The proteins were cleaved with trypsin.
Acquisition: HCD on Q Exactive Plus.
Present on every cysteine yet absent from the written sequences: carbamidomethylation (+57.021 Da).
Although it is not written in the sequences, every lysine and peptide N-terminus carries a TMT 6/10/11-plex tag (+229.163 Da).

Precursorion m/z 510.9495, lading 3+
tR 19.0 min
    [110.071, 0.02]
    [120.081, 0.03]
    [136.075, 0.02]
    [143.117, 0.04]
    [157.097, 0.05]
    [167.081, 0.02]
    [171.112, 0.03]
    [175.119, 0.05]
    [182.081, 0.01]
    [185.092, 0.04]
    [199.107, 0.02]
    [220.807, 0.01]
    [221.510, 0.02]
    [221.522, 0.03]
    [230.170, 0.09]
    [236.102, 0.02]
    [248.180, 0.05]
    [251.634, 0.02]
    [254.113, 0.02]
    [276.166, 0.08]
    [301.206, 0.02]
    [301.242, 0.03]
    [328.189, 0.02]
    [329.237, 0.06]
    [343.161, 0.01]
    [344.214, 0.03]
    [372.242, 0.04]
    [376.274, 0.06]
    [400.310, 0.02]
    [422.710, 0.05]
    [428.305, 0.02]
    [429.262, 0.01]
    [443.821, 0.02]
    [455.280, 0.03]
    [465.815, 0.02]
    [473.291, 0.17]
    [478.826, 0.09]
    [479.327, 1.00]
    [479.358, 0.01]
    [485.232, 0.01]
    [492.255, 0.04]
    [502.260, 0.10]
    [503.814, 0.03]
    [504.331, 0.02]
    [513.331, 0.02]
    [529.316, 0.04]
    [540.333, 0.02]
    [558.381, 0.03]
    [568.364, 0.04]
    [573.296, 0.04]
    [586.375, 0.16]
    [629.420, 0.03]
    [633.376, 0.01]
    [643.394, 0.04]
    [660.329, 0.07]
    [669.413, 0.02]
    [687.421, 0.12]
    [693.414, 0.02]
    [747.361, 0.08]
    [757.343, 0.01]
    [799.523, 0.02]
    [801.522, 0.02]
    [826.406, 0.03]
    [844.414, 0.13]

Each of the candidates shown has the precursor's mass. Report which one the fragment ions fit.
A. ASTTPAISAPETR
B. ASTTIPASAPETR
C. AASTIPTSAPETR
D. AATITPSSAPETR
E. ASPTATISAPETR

D - AATITPSSAPETR. Ion matches (b and y): 7 for A, 7 for B, 8 for C, 14 for D and 7 for E.

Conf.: 0.99
Annotation: [(175.12, "y1+"), (230.17, "whole tag"), (251.63, "y4++"), (276.17, "y2+"), (301.21, "b1+"), (343.16, "int. PSSA"), (372.24, "b2+"), (422.71, "y8++"), (455.28, "b3-H2O+"), (473.29, "b3+"), (485.23, "y4-NH3+"), (502.26, "y4+"), (558.38, "a4+"), (568.36, "b4-H2O+"), (573.30, "y5+"), (586.38, "b4+"), (660.33, "y6+"), (669.41, "b5-H2O+"), (687.42, "b5+"), (747.36, "y7+"), (826.41, "y8-H2O+"), (844.41, "y8+")]